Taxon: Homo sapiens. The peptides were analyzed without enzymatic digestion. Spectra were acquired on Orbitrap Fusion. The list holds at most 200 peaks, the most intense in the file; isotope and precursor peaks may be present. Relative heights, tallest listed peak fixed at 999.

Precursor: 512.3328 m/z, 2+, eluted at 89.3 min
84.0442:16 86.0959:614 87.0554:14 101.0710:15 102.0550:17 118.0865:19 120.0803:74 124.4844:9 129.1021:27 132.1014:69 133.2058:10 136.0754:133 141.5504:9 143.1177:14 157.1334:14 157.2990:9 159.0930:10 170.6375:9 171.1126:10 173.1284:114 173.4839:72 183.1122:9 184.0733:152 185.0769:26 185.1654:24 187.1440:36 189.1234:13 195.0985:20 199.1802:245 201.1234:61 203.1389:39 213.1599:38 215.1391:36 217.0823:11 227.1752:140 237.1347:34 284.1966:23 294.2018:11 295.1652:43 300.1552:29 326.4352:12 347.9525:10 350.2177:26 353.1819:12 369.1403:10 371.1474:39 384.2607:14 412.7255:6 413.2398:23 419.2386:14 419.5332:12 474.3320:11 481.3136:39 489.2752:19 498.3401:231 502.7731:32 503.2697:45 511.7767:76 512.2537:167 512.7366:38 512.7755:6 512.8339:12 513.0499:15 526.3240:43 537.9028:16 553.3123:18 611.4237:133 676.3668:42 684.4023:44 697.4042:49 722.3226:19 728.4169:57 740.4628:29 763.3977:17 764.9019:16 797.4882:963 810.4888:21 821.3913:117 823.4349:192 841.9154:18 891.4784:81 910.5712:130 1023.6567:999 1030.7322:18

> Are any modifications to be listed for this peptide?
Negative.

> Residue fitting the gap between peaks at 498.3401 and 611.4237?
Observed 113.0836, residue mass 113.0841, matched to leucine or isoleucine (L/I).

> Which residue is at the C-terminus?
Residue: leucine or isoleucine (L/I).

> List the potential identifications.
- LLGELPRLL (prob. 0.99)

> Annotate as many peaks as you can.
Imm-E-H2O = 84.04, Imm-L/I = 86.10, Imm-E = 102.06, y1+ = 132.10, internal LG-CO = 143.12, internal LG = 171.11, a2+ = 199.18, b2+ = 227.18, b3+ = 284.20, internal LGE = 300.16, y3-NH3+ = 384.26, b4+ = 413.24, y4-NH3+ = 481.31, y4+ = 498.34, b5+ = 526.32, y5+ = 611.42, y6+ = 740.46, y7+ = 797.49, y8+ = 910.57, precursor+ = 1023.66

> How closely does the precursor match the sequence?
Calculated m/z: 512.3317; error: +2.2 ppm.

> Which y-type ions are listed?
y1, y4, y5, y6, y7 and y8.

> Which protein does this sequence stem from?
Complement decay-accelerating factor (CD55, P08174), residues 14 to 22.

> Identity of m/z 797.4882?
At m/z 797.4882 the ion is y7+, which denotes the last 7 residues (GELPRLL), charge 1+.